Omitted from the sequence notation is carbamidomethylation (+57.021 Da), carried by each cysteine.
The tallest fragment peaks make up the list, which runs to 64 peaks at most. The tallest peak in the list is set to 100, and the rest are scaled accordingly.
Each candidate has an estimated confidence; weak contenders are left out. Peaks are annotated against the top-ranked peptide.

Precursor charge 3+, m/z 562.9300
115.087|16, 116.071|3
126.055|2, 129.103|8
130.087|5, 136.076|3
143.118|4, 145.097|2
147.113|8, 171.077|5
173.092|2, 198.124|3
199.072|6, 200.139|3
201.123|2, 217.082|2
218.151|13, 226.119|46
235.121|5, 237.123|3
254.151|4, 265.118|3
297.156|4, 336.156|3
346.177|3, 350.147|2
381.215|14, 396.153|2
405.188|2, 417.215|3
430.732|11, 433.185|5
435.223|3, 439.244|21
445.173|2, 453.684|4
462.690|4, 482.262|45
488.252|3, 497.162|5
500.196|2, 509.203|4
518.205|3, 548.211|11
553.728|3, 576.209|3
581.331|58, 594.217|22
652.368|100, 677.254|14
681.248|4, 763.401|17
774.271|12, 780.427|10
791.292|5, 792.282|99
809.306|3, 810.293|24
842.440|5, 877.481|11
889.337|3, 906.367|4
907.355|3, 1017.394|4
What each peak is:
129.103: y1-H2O
130.087: y1-NH3
136.076: Y immonium
147.113: y1
198.124: internal-PQ-CO
199.072: b2-H2O
200.139: y2-H2O
201.123: y2-NH3
217.082: b2
218.151: y2
226.119: internal-PQ
235.121: internal-PH
237.123: internal-TY-CO
265.118: internal-TY
297.156: internal-PQA
336.156: internal-TYA
350.147: internal-PHD
381.215: y3
430.732: y8-NH3²⁺
433.185: b4-H2O
435.223: internal-AVTY
439.244: y8²⁺
445.173: b8-H2O²⁺
482.262: y4
497.162: internal-HDED
509.203: b9-H2O²⁺
518.205: b9²⁺
548.211: b5-H2O
553.728: b10²⁺
581.331: y5
594.217: internal-PHDED
652.368: y6
677.254: b6-H2O
763.401: y7-NH3
780.427: y7
792.282: b7-H2O
810.293: b7
877.481: y8
889.337: b8-H2O
1017.394: b9-H2O
Shortlist:
1) Q(+0.98)SPHDEDPQAVTYAK (confidence 0.80)
2) QSPHDEDPQAVTYAK selected as M+1 (confidence 0.10)
Protein: Leukocyte immunoglobulin-like receptor subfamily B member 4 (LILRB4, Q8NHJ6)
Position in protein: 348-362
Protein's organism: Homo sapiens
Measured neutral mass: 1685.768 Da

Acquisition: The analysed material came from Homo sapiens. The peptides come from proteins digested with trypsin. The technique used to fragment the peptides was HCD.